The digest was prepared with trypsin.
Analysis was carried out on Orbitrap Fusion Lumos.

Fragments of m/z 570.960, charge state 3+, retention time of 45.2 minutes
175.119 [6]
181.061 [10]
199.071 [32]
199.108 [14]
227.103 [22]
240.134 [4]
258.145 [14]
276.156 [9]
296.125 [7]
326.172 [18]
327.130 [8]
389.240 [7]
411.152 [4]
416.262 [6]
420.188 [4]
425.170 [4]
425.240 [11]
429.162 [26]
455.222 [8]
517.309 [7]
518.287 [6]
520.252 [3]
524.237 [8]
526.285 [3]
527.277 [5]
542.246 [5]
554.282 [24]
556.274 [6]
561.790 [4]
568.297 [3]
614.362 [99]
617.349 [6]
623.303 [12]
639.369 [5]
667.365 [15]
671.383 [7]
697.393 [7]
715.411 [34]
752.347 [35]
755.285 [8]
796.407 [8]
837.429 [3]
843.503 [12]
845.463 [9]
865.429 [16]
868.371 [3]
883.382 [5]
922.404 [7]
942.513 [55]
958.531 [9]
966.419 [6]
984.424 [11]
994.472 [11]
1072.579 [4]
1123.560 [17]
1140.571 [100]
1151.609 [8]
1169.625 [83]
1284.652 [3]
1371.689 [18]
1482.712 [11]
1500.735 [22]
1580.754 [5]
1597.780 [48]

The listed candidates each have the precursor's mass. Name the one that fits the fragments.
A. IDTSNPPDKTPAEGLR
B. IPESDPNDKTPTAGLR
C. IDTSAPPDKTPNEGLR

Which one? B, IPESDPNDKTPTAGLR.

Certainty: very strong
Fragment annotation:
175.119 y1
416.262 y4
517.309 y5
614.362 y6
715.411 y7
843.503 y8
958.531 y9
1072.579 y10
1169.625 y11
1284.652 y12
1371.689 y13
1500.735 y14
1597.780 y15
542.246 b5
868.371 b8
697.393 y7-H2O
1151.609 y11-H2O
1482.712 y14-H2O
1580.754 y15-NH3
524.237 b5-H2O
199.108 TP internal
227.103 PE internal
327.130 DPN internal
429.162 PESD internal
455.222 PNDK internal
556.274 PNDKT internal